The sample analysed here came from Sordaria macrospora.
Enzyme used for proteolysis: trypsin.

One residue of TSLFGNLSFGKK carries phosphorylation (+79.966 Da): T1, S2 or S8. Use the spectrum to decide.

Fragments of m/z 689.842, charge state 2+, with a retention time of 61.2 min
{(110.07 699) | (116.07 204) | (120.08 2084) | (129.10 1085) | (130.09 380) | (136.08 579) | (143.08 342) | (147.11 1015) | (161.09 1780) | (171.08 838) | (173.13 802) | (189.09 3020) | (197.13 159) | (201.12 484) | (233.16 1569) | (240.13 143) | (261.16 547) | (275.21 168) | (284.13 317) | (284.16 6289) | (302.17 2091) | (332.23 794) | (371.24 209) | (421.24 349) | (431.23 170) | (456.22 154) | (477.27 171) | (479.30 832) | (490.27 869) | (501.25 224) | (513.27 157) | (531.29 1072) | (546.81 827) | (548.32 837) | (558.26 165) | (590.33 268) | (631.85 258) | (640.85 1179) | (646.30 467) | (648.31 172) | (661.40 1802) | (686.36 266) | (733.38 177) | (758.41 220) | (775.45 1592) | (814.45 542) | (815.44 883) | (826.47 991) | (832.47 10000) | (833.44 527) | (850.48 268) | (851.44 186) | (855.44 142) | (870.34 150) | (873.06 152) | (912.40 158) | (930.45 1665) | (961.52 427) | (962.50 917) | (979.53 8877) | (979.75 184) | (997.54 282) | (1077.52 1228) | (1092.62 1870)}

site: S8 | peptide: TSLFGNLS[Phospho]FGKK. Ion(s) b2 at 189.09, b3 at 302.17 and y8 at 930.45: match for S8, no match for S2. For b2 at 189.09, b3 at 302.17 and y8 at 930.45, S8 gives a match and placement on T1 gives none.

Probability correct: 99%
Matched peaks: y1 = 147.11, y2 = 275.21, y3 = 332.23, y4 = 479.30, y5 = 646.30, y8 = 930.45, y9 = 1077.52, b2 = 189.09, b3 = 302.17, b7 = 733.38, y1-H2O = 129.10, y1-NH3 = 130.09, y5-H3PO4 = 548.32, y6-H3PO4 = 661.40, y7-H3PO4 = 775.45, y8-H3PO4 = 832.47, y9-H3PO4 = 979.53, y9-H3PO4++ = 490.27, y10-H3PO4 = 1092.62, y10-H3PO4++ = 546.81, y11-H3PO4++ = 590.33, b2-H2O = 171.08, b3-H2O = 284.16, b4-H2O = 431.23, a2 = 161.09, p-H3PO4++ = 640.85, int. SL-CO = 173.13, int. SL = 201.12, int. LF-CO = 233.16, int. LF = 261.16, imm(F) = 120.08